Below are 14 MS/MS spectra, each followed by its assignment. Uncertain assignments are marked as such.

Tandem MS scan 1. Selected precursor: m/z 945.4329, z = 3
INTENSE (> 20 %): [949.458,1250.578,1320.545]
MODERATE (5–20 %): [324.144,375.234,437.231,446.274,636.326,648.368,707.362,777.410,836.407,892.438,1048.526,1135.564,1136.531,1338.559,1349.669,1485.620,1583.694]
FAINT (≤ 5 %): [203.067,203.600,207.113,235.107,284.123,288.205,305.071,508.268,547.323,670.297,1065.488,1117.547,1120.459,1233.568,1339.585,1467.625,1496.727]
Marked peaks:
  288.205 y2 +LR
  375.234 y3 +S
  446.274 y4 +A
  547.323 y5 +T
  648.368 y6 +T
  777.410 y7 +E
  892.438 y8 +D
  949.458 y9 +G
  1048.526 y10 +V
  1135.564 y11 +S
  1250.578 y12 +D
  1349.669 y13 +V
  1496.727 y14 +F
  324.144 b2 +HW
  437.231 b3 +I
  508.268 b4 +A
  636.326 b5 +Q
  707.362 b6 +A
  836.407 b7 +E
  1065.488 b9 +ND
  1136.531 b10 +A
  1338.559 b12 +DS
  1485.620 b13 +F
  1117.547 y11-18
  1233.568 y12-17
  1320.545 b12-18
  1467.625 b13-18
  203.067 internal-DS
  207.113 internal-SF-28
  235.107 internal-SF
Candidates:
1. HWIAQAENDADSFVDSVGDETTASLR | 99%
Elemental formula: C120H180N34O46 | Observed mass: 2833.277 Da

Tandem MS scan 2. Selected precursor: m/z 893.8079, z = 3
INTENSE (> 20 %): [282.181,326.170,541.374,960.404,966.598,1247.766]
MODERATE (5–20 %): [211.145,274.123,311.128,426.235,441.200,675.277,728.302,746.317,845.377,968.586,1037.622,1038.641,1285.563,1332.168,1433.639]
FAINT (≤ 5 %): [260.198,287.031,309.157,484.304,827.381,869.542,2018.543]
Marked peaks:
  260.198 y2 +LK
  541.374 y5 +PIA
  869.542 y9
  966.598 y10 +P
  1037.622 y11 +A
  1247.766 y13 +PI
  274.123 b2 +IC[+57.0215]
  675.277 b7
  746.317 b8 +A
  845.377 b9 +V
  960.404 b10 +D
  1285.563 b13 +PID
  728.302 b8-18
  827.381 b9-18
  211.145 internal-PI
  282.181 internal-PIA
  326.170 internal-DPI
  426.235 internal-PASAV
  441.200 internal-DPID
Candidates:
1. IC[+57.0215]GSADAAVDPIDFPIAPASAVPIALK | 90%
Elemental formula: C121H195N29O37S | Observed mass: 2678.402 Da

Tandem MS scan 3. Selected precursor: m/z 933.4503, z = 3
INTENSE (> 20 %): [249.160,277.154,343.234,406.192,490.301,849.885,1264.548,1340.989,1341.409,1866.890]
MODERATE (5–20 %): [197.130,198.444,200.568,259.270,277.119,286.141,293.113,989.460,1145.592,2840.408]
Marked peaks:
  343.234 y3 +PVK
  490.301 y4 +F
  1264.548 y11
  849.885 y15^2
  277.154 b2 +LY
  406.192 b3 +E
  1866.890 b17
  989.460 y18-17^2
  249.160 a2
  197.130 internal-PV
  277.119 internal-EF
  286.141 internal-LDG
  293.113 internal-YE
Candidates:
1. LYELDGLQPAPISHGDC[+57.0215]TPDEFPVK | 90%
Elemental formula: C125H188N30O41S | From protein: Ubiquitin carboxyl-terminal hydrolase (BJF96_g9619, A0A2J8BQS0) | Taxon: Verticillium dahliae | Observed mass: 2797.329 Da

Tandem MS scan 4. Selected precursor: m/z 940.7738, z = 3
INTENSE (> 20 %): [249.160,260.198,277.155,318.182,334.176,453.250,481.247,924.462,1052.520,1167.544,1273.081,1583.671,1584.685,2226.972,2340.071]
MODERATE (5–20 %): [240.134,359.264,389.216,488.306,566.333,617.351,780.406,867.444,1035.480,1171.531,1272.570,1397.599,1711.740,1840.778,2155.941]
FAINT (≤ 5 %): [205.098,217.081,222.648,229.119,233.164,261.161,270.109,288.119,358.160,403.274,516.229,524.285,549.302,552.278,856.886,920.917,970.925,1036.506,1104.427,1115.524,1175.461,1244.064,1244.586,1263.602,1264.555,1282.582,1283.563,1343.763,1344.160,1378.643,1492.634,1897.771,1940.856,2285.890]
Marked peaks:
  260.198 y2 +LK
  359.264 y3 +V
  488.306 y4 +E
  617.351 y5 +E
  780.406 y6 +Y
  867.444 y7 +S
  924.462 y8 +G
  1052.520 y9 +Q
  1167.544 y10 +D
  1282.582 y11 +D
  1397.599 y12 +D
  1583.671 y14 +GE
  1711.740 y15 +K
  1840.778 y16 +E
  920.917 y16^2
  2155.941 y19 +SEV
  2226.972 y20 +A
  2340.071 y21 +I
  1244.064 y22^2 +F
  1272.570 y23^2 +G
  277.155 b2 +YL
  334.176 b3 +G
  481.247 b4 +F
  1035.480 y9-17
  1264.555 y11-18
  1263.602 y23-18^2
  249.160 a2
  453.250 a4
  205.098 internal-GF
  217.081 internal-SE
  229.119 internal-EV
  233.164 internal-FI-28
  261.161 internal-FI
  270.109 internal-ASE-18
  288.119 internal-ASE
  318.182 internal-LGF
  358.160 internal-EVE
  389.216 internal-GFIA
  1273.081 y23^2 iso1
  1584.685 y14 iso1
Candidates:
1. YLGFIASEVEKGEDDDQGSYEEVLK | 99%
Elemental formula: C124H186N28O47 | Observed mass: 2819.300 Da

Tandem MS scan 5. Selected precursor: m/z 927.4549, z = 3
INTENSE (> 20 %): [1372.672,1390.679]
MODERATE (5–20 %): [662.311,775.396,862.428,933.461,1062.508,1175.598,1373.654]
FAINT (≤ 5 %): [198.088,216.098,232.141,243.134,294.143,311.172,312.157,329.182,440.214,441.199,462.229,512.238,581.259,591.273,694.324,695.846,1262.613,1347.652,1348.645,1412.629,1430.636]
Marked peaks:
  1062.508 y9
  1175.598 y10 +L
  933.461 b8
  1390.679 b12
  695.846 b12^2
  1372.672 b12-18
  1373.654 b12-17
  198.088 internal-SQ-18
  216.098 internal-SQ
  311.172 internal-QLS-18
  329.182 internal-QLS
Candidates:
1. [-17.0265]-QENATLRHQLSESQLDLDDARTTR | 60%
Observed mass: 2779.343 Da

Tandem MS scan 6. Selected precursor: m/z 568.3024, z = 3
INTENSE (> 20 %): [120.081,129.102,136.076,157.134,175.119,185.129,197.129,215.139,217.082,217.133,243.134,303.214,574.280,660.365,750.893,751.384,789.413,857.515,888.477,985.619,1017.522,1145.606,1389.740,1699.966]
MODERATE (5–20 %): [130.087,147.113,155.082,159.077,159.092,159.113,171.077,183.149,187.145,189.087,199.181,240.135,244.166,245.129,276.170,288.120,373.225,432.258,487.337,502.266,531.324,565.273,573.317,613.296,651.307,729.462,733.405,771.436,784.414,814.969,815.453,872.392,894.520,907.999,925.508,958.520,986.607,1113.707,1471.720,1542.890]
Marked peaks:
  175.119 y1 +R
  303.214 y2 +K
  432.258 y3 +E
  531.324 y4 +V
  660.365 y5 +E
  789.413 y6 +E
  888.477 y7 +V
  1017.522 y8 +E
  1145.606 y9 +K
  573.317 y9^2
  1389.740 y11 +PF
  185.129 b2 +AL
  750.893 y12-18^2
  751.384 y12-17^2
  157.134 a2
  215.139 internal-LE-28
  217.133 internal-PF-28
  243.134 internal-LE
  245.129 internal-PF
  276.170 internal-FK
  373.225 internal-PFK
  502.266 internal-EPFK
  120.081 imm. F
Candidates:
1. ALEPFKEVEEVEKR | 99%
Elemental formula: C76H123N19O25 | Observed mass: 1701.885 Da

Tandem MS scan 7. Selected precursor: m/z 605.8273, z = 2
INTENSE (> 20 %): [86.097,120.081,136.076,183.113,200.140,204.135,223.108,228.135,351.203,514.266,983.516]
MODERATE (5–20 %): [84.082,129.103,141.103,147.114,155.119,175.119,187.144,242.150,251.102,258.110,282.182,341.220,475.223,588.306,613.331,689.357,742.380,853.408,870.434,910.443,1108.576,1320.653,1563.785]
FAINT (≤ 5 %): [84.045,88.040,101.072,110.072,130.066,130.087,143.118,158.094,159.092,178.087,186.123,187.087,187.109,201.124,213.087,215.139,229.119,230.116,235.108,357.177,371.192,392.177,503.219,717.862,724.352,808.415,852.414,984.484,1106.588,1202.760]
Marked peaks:
  147.114 y1 +K
  204.135 y2 +G
  351.203 y3 +F
  514.266 y4 +Y
  613.331 y5 +V
  742.380 y6 +E
  870.434 y7 +Q
  983.516 y8 +L
  228.135 b2 +NL
  341.220 b3 +L
  129.103 y1-18
  130.087 y1-17
  186.123 y2-18
  187.109 y2-17
  852.414 y7-18
  853.408 y7-17
  200.140 a2
  201.124 internal-EV-28
  229.119 internal-EV
  230.116 internal-QE-28
  242.150 internal-LQ
  258.110 internal-QE
  357.177 internal-QEV
  371.192 internal-LQE
  84.045 imm. E-18
  84.082 imm. K-17
  86.097 imm. L/I
  101.072 imm. Q
  120.081 imm. F
  136.076 imm. Y
Candidates:
1. NLLQEVYFGK | 99%
Elemental formula: C57H87N13O16 | From protein: F-actin-capping protein subunit beta (BJF96_g4697, A0A366NH43) | Taxon: Verticillium dahliae | Observed mass: 1209.640 Da

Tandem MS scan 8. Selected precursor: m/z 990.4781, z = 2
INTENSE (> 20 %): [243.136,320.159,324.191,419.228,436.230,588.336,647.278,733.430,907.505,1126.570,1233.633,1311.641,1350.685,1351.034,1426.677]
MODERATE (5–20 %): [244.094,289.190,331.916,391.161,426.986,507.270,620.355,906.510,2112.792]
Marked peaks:
  289.190 y3 +AAK
  588.336 y6 +ADI
  1126.570 y10
  1311.641 y12 +GQ
  1426.677 y13 +D
  324.191 b3 +[-17.0265]-QVI
Candidates:
1. [-17.0265]-QVIETDGQYDFLADIAAK | 90%
Elemental formula: C89H134N20O31 | Observed mass: 1978.942 Da

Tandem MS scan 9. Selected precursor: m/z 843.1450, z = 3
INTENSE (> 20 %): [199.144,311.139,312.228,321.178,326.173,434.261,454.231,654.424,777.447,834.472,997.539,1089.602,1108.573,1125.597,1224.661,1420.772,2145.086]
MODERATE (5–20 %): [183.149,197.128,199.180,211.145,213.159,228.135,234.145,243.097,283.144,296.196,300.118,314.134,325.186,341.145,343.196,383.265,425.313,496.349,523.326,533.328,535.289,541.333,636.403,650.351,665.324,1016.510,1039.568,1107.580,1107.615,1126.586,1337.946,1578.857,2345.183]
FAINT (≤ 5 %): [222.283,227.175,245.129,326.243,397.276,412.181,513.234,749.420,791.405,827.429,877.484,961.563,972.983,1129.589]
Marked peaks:
  234.145 y2 +SK
  321.178 y3 +S
  434.261 y4 +L
  533.328 y5 +V
  777.447 y7 +PF
  834.472 y8 +G
  997.539 y9 +Y
  1125.597 y10 +Q
  1224.661 y11 +V
  1420.772 y13 +PV
  199.144 b2 +VV
  312.228 b3 +L
  425.313 b4 +I
  496.349 b5 +A
  654.424 b7 +GT
  1107.580 y10-18
  1108.573 y10-17
  636.403 b7-18
  961.563 b10-18
  183.149 internal-PL-28
  197.128 internal-PV
  199.180 internal-LI-28
  211.145 internal-PL
  213.159 internal-VL
  227.175 internal-LI
  228.135 internal-VQ
  245.129 internal-PF
  296.196 internal-PVV
  325.186 internal-QPV
  326.173 internal-PLD
  326.243 internal-VLI
  341.145 internal-DQP
  343.196 internal-IAGT
  454.231 internal-PLDQ
  650.351 internal-PLDQPV
Candidates:
1. VVLIAGTPLDQPVVQYGPFVLSSK | 99%
Elemental formula: C119H191N27O33 | From protein: Pirin (BJF96_g4914, A0A2J8F3X5) | Taxon: Verticillium dahliae | Observed mass: 2526.413 Da

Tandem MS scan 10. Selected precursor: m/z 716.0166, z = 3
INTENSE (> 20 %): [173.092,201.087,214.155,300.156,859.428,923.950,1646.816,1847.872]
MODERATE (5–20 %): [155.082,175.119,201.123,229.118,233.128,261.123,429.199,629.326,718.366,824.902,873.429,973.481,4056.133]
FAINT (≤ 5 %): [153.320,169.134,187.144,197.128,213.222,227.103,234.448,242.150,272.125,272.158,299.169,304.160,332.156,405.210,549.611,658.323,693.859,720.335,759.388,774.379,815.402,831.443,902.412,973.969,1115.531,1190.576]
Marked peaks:
  175.119 y1 +R
  304.160 y2 +E
  405.210 y3 +T
  873.429 y7
  693.859 y12^2
  1646.816 y14 +PY
  859.428 y15^2 +A
  923.950 y16^2 +E
  973.481 y17^2 +V
  201.087 b2 +AE
  300.156 b3 +V
  429.199 b4 +E
  629.326 y5-18
  815.402 y14-17^2
  173.092 a2
  272.158 a3
  201.123 internal-EV-28
  227.103 internal-PE
  229.118 internal-EV
  233.128 internal-PY-28
  261.123 internal-PY
Candidates:
1. AEVEAPYAGTQRPELETER | 99%
Elemental formula: C91H144N26O34 | From protein: Pre-mRNA-processing factor 39 (BJF96_g7441, A0A2J8DKK3) | Taxon: Verticillium dahliae | Observed mass: 2145.028 Da

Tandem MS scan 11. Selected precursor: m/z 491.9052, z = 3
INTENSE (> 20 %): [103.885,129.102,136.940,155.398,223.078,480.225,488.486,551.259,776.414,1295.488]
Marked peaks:
  776.414 y7
  480.225 b5
  551.259 b6 +A
  129.102 y1-18
Candidates:
1. HGGIDAM[+15.9949]SADDLKK | 60%
Observed mass: 1472.694 Da

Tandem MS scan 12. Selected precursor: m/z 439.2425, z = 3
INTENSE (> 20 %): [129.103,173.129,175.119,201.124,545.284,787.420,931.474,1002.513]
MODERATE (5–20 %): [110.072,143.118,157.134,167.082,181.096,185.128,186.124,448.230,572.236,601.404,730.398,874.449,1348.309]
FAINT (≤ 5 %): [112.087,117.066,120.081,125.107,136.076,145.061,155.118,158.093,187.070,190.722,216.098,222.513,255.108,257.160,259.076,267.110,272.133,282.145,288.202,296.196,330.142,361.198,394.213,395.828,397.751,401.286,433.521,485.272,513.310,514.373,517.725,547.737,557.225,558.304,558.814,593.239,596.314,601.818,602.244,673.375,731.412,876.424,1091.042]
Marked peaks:
  175.119 y1 +R
  361.198 y2 +W
  448.230 y3 +S
  545.284 y4 +P
  673.375 y5 +K
  730.398 y6 +G
  787.420 y7 +G
  394.213 y7^2
  874.449 y8 +S
  931.474 y9 +G
  1002.513 y10 +A
  558.304 y11^2 +L
  601.818 y12^2 +S
  201.124 b2 +LS
  158.093 y1-17
  296.196 b3-18
  173.129 a2
  117.066 internal-GS-28
  145.061 internal-GS
  157.134 internal-LA-28
  185.128 internal-LA
  186.124 internal-GK
  216.098 internal-AGS
  112.087 imm. R-17
Candidates:
1. LSLAGSGGKPSWR | 99%
Elemental formula: C58H94N18O17 | From protein: Eukaryotic translation initiation factor 3 subunit A (TIF32, A0A2J8DT56) | Taxon: Verticillium dahliae | Observed mass: 1314.706 Da

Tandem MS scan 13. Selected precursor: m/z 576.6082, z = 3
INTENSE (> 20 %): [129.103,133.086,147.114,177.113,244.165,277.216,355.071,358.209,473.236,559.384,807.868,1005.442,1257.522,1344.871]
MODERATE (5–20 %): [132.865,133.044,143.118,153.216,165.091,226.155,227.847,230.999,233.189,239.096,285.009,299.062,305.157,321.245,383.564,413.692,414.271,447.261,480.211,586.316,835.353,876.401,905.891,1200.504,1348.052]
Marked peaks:
  147.114 y1 +K
  244.165 y2 +P
  358.209 y3 +N
  473.236 y4 +D
  586.316 y5 +I
  807.868 y13^2
  876.401 b7
  1005.442 b8 +E
  129.103 y1-18
  226.155 y2-18
  143.118 a2
  133.044 imm. C(cam)
Candidates:
1. LGC[+57.0215]YRPEEHIDNPK | 99%
Elemental formula: C74H114N22O24S | From protein: NIMA-interacting protein TinC (BJF96_g4267, A0A2J8D4H3) | Taxon: Verticillium dahliae | Observed mass: 1726.803 Da

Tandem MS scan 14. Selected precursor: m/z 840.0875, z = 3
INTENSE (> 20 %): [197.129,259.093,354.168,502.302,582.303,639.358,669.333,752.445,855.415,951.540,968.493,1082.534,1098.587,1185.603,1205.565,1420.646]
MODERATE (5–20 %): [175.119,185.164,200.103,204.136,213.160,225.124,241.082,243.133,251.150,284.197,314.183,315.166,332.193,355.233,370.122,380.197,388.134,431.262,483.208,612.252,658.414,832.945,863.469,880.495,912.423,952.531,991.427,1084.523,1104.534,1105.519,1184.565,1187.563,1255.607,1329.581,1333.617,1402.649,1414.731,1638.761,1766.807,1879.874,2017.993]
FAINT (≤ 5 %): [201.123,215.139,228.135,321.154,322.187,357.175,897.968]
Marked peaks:
  204.136 y2 +GK
  332.193 y3 +Q
  431.262 y4 +V
  502.302 y5 +A
  639.358 y6 +H
  752.445 y7 +L
  880.495 y8 +Q
  951.540 y9 +A
  1098.587 y10 +F
  1414.731 y13 +TQS
  832.945 y15^2 +HL
  225.124 b2 +[-17.0265]-QI
  354.168 b3 +E
  483.208 b4 +E
  612.252 b5 +E
  991.427 b8 +LEH
  1104.534 b9 +L
  1205.565 b10 +T
  1333.617 b11 +Q
  1420.646 b12 +S
  1638.761 b14 +FA
  1766.807 b15 +Q
  1879.874 b16 +L
  314.183 y3-18
  315.166 y3-17
  863.469 y8-17
  1187.563 b10-18
  1402.649 b12-18
  197.129 a2
  200.103 internal-AQ
  215.139 internal-LT
  228.135 internal-VQ
  241.082 internal-EE-18
  243.133 internal-IE
  251.150 internal-HL
  259.093 internal-EE
  322.187 internal-LHA
  370.122 internal-EEE-18
  388.134 internal-EEE
Candidates:
1. [-17.0265]-QIEEELEHLTQSFAQLHAVQGK | 99%
Elemental formula: C111H172N30O37 | Observed mass: 2517.241 Da

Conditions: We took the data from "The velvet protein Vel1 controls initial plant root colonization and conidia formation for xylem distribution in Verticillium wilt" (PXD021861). Sampled organism(s): Verticillium dahliae JR2. The proteins underwent trypsin digestion. The mass spectrometer was Q Exactive HF. Charge deconvolution was applied to those fragments whose charge was readable.